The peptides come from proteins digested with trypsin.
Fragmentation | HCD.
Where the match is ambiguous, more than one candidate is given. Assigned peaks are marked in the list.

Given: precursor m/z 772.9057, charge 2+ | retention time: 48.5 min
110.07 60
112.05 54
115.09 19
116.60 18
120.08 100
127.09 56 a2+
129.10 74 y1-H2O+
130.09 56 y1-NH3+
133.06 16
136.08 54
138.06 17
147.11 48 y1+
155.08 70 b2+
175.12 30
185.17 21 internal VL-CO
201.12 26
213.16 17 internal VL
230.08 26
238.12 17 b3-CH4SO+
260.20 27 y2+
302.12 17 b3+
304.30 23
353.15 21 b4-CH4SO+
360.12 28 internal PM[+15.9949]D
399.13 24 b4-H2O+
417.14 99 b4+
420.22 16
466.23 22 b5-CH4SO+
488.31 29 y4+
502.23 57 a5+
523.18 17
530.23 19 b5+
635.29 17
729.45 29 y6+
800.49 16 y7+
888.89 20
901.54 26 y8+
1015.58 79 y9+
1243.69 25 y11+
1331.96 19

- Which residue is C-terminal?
  Lysine, symbol K.

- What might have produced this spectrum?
  GPM[+15.9949]DINTALQEVLK [near certain, 99%]

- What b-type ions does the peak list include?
  b2, b3, b4 and b5.

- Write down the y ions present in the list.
  y1, y2, y4, y6, y7, y8, y9 and y11.